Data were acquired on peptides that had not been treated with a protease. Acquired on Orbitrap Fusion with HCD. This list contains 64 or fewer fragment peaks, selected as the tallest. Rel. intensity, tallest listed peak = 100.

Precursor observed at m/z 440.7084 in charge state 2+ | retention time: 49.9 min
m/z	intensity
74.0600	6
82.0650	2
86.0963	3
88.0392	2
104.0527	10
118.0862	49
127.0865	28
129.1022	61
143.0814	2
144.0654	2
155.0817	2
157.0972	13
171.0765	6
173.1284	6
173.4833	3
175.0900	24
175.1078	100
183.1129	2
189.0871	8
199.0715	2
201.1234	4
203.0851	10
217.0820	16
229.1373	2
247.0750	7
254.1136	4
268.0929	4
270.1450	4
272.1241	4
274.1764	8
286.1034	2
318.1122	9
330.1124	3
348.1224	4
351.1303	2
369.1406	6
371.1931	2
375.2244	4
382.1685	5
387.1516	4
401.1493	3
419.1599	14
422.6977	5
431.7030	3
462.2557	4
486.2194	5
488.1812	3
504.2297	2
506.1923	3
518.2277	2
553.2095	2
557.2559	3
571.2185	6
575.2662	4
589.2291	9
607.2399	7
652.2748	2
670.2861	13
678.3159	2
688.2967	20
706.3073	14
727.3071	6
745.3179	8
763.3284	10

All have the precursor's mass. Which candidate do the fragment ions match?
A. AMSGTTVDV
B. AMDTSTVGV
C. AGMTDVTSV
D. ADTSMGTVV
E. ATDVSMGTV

B, sequence AMDTSTVGV. Matched b and y fragment ions: 3 for A, 12 for B, 2 for C, 4 for D and 2 for E.

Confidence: 99%
Marked peaks: 74.0600 -> immonium T, 88.0392 -> immonium D, 104.0527 -> immonium M, 118.0862 -> y1, 157.0972 -> y2-H2O, 171.0765 -> int TS-H2O, 173.1284 -> int TV-CO, 175.0900 -> a2, 175.1078 -> y2, 183.1129 -> int TV-H2O, 189.0871 -> int TS, 199.0715 -> int DT-H2O, 201.1234 -> int TV, 203.0851 -> b2, 217.0820 -> int DT, 247.0750 -> int MD, 274.1764 -> y3, 318.1122 -> b3, 330.1124 -> int MDT-H2O, 348.1224 -> int MDT, 375.2244 -> y4, 401.1493 -> b4-H2O, 419.1599 -> b4, 431.7030 -> precursor-H2O++, 462.2557 -> y5, 488.1812 -> b5-H2O, 506.1923 -> b5, 589.2291 -> b6-H2O, 607.2399 -> b6, 678.3159 -> a7, 688.2967 -> b7-H2O, 706.3073 -> b7, 745.3179 -> b8-H2O, 763.3284 -> b8